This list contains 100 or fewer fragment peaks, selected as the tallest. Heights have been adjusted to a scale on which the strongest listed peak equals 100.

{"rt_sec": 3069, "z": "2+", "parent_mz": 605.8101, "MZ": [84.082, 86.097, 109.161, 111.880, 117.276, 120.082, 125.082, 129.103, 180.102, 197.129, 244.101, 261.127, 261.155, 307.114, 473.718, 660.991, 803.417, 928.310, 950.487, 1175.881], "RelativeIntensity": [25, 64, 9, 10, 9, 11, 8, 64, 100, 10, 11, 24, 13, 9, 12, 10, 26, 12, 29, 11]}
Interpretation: IM(+15.99)FAEVKDNK
P(correct): 0.90
Modified residues: oxidation on M2 | Calculated monoisotopic mass: 1209.6064 Da | Cleavages seen: 3 of 9 | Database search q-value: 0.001 | Species: Leishmania tarentolae | Precursor neutral mass: 1209.606 Da | Order not shown by the fragments: I1-M2, A4-D8, N9-K10
Explained peaks:
* 86.097 = imm L/I
* 129.103 = y1-H2O
* 950.487 = y8
* 803.417 = y7
* 84.082 = imm K-NH3
* 261.127 = b2
* 261.155 = y2
* 120.082 = imm F
* 197.129 = b2-CH4SO

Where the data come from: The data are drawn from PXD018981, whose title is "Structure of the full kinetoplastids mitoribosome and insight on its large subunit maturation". The study covers Leishmania tarentolae and Trypanosoma cruzi cruzi. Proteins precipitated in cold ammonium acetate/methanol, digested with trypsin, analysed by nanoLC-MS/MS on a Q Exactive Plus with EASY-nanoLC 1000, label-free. enzyme=trypsin.